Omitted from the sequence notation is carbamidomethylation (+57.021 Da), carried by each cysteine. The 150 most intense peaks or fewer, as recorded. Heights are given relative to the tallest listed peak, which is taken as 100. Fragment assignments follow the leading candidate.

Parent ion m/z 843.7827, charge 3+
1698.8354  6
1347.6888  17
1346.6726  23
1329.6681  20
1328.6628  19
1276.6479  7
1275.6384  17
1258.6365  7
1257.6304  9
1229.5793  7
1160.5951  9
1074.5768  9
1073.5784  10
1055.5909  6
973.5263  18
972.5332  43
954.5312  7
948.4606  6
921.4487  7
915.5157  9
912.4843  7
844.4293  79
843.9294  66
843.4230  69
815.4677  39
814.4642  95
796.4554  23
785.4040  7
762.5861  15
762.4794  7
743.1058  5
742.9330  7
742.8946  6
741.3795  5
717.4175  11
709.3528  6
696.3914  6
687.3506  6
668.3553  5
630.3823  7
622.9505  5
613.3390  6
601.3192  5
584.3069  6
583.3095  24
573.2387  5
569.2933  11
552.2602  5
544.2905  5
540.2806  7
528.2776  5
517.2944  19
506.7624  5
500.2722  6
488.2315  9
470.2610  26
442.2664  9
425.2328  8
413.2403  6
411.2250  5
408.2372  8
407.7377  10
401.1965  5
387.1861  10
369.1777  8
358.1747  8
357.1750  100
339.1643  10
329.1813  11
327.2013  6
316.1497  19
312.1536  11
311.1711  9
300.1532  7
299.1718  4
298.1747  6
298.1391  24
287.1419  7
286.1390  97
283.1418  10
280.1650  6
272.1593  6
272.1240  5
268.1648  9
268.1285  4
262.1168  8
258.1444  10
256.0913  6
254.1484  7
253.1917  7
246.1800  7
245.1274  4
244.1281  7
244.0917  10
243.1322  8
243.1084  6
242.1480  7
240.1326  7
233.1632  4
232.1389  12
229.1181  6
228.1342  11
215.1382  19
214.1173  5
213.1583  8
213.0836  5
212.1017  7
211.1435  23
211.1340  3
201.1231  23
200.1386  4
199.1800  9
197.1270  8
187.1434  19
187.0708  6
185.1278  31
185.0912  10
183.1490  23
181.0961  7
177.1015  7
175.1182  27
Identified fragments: 357.1750: b4, 286.1390: b3, 814.4642: y8, 972.5332: y10, 815.4677: y8 isotope, 185.1278: IA internal, 470.2610: b5, 298.1391: IDS-H2O internal, 796.4554: y8-H2O, 201.1231: SL internal, 1346.6726: y14, 1329.6681: y14-NH3, 316.1497: IDS internal, 517.2944: y5, 1328.6628: y14-H2O, 215.1382: TI internal, 187.1434: TI-CO internal, 1275.6384: y13, 569.2933: PSLGDV internal, 717.4175: y7, 329.1813: a4, 185.0912: PS internal, 339.1643: b4-H2O, 407.7377: y8 2+, 387.1861: DSLA internal, 258.1444: a3, 1073.5784: y11, 1074.5768: y11 isotope, 442.2664: y4-H2O, 1160.5951: y12, 915.5157: y9, 1257.6304: y13-H2O, 197.1270: TI-H2O internal, 408.2372: y8 2+ isotope, 358.1747: b4 isotope, 1276.6479: y13 isotope, 785.4040: b8, 246.1800: y2, 630.3823: y6, 300.1532: DIA internal, 254.1484: SLA-H2O internal, 287.1419: b3 isotope, 954.5312: y10-H2O, 1258.6365: y13-H2O isotope, 280.1650: PSL-H2O internal, 229.1181: DI internal, 298.1747: PSL internal, 187.0708: AD internal, 500.2722: y5-NH3, 413.2403: DIAI internal, 272.1593: SLA internal, 272.1240: GDV internal, 268.1285: b3-H2O
Hits: {"GDIAIIDSLATIADSTGTPSLGDVVK": "secure, 99%"}
Mods: none | Matched intensity: 56% | Backbone bonds with an ion: 15 of 25 | Protein: Xanthine dehydrogenase (PHATRDRAFT_15968, B7GAV1) | Protein positions: 741-766 | Taxon: Phaeodactylum tricornutum | Observed mass: 2528.326 Da | Stretches of unproven order: G1-I3, I6-S8, L9-I12, G22-V24, V25-K26

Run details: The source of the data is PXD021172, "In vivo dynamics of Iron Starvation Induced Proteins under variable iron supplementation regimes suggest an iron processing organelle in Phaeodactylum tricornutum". The analysed material came from Phaeodactylum tricornutum. Sample conditions: material: cells. The proteins underwent trypsin digestion. Run on Q Exactive Plus.